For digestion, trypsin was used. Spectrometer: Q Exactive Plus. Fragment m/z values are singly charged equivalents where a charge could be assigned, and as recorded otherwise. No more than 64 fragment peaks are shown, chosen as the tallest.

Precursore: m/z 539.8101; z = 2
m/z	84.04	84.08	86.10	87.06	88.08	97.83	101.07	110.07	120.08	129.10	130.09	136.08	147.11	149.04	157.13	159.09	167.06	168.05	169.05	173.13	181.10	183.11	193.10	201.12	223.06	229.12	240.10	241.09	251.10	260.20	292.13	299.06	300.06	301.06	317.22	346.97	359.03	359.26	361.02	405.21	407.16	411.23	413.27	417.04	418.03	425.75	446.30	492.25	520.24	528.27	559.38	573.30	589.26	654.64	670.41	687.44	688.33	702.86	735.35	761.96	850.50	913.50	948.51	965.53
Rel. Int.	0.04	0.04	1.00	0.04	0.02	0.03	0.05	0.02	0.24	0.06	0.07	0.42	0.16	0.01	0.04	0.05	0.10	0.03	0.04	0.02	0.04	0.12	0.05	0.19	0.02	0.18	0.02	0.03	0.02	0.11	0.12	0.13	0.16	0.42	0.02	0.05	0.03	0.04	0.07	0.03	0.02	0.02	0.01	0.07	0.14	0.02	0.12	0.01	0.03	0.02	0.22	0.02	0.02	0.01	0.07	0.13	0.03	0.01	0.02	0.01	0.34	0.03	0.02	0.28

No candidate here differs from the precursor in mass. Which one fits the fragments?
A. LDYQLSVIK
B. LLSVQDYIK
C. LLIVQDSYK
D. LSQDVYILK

A, that is, LDYQLSVIK. Matching b and y ions: 11 for A, 4 for B, 2 for C and 4 for D.

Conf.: 0.99
Explained peaks:
84.04: imm(Q-17)
84.08: imm(K-17)
86.10: imm(L/I)
101.07: imm(Q)
129.10: y1-18
130.09: y1-17
136.08: imm(Y)
147.11: y1
201.12: a2
229.12: b2
260.20: y2
292.13: internal YQ
359.26: y3
405.21: internal YQL
407.16: internal DYQ
413.27: internal LSVI
425.75: y7^2
446.30: y4
492.25: a4
520.24: b4
559.38: y5
670.41: y6-17
687.44: y6
850.50: y7
948.51: y8-17
965.53: y8